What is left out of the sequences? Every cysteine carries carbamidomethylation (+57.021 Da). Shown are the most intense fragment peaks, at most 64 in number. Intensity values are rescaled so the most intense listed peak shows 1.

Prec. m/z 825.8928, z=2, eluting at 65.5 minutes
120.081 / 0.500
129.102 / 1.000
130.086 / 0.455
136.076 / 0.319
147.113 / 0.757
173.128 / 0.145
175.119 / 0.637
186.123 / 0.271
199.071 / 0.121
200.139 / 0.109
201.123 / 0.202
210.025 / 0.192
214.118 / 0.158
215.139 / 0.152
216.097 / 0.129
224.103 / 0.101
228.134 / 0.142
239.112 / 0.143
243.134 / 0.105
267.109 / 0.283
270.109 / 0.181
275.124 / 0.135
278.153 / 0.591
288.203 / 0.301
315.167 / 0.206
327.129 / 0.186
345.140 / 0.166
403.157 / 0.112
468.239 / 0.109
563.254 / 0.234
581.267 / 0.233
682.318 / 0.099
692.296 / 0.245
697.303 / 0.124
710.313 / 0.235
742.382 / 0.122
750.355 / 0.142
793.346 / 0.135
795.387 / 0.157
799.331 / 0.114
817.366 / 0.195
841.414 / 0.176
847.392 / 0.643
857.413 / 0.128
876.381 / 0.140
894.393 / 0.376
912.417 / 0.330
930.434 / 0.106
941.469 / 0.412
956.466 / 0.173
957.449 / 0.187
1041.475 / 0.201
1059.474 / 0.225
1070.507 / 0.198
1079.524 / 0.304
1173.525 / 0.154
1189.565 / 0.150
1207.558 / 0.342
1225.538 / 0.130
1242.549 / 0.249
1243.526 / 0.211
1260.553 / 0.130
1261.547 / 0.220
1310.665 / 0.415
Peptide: ESAGVHETTFNSIMK
Estimated confidence: very high, 99%
Molecular formula: C70H111N19O25S
Calculated monoisotopic mass: 1649.7719 Da
Bond coverage: 10 of 14
Source protein: Actin-2 (P53471)
Position in protein: 271-285
Neutral mass: 1649.771 Da
Termini: one end was not made by the enzyme
Fragment annotation:
120.081 / 0.500 <F immonium>
129.102 / 1.000 <y1-H2O+>
130.086 / 0.455 <y1-NH3+>
136.076 / 0.319 <?>
147.113 / 0.757 <y1+>
173.128 / 0.145 <int(SI-CO)>
175.119 / 0.637 <?>
186.123 / 0.271 <?>
199.071 / 0.121 <b2-H2O+>
200.139 / 0.109 <?>
201.123 / 0.202 <int(SI)>
210.025 / 0.192 <?>
214.118 / 0.158 <?>
215.139 / 0.152 <?>
216.097 / 0.129 <int(SAG)>
224.103 / 0.101 <?>
228.134 / 0.142 <int(AGV)>
239.112 / 0.143 <int(HE-CO)>
243.134 / 0.105 <?>
267.109 / 0.283 <int(HE)>
270.109 / 0.181 <b3-H2O+>
275.124 / 0.135 <?>
278.153 / 0.591 <y2+>
288.203 / 0.301 <?>
315.167 / 0.206 <int(NSI)>
327.129 / 0.186 <b4-H2O+>
345.140 / 0.166 <b4+>
403.157 / 0.112 <?>
468.239 / 0.109 <?>
563.254 / 0.234 <b6-H2O+>
581.267 / 0.233 <b6+>
682.318 / 0.099 <a7+>
692.296 / 0.245 <b7-H2O+>
697.303 / 0.124 <?>
710.313 / 0.235 <b7+>
742.382 / 0.122 <?>
750.355 / 0.142 <?>
793.346 / 0.135 <b8-H2O+>
795.387 / 0.157 <?>
799.331 / 0.114 <?>
817.366 / 0.195 <precursor-NH3++>
841.414 / 0.176 <?>
847.392 / 0.643 <?>
857.413 / 0.128 <?>
876.381 / 0.140 <?>
894.393 / 0.376 <b9-H2O+>
912.417 / 0.330 <b9+>
930.434 / 0.106 <?>
941.469 / 0.412 <y8+>
956.466 / 0.173 <?>
957.449 / 0.187 <?>
1041.475 / 0.201 <b10-H2O+>
1059.474 / 0.225 <b10+>
1070.507 / 0.198 <y9+>
1079.524 / 0.304 <?>
1173.525 / 0.154 <b11+>
1189.565 / 0.150 <y10-H2O+>
1207.558 / 0.342 <y10+>
1225.538 / 0.130 <?>
1242.549 / 0.249 <b12-H2O+>
1243.526 / 0.211 <b12-NH3+>
1260.553 / 0.130 <b12+>
1261.547 / 0.220 <?>
1310.665 / 0.415 <?>

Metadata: The sample was obtained from Schistosoma mansoni. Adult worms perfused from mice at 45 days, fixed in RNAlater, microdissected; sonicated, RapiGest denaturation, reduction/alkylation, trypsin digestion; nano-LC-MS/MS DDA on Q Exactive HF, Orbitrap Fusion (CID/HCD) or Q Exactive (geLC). Recorded for this sample: material: male posterior third (back end); time: adult, 45 days after mouse infection; sex: male. The protease used was trypsin.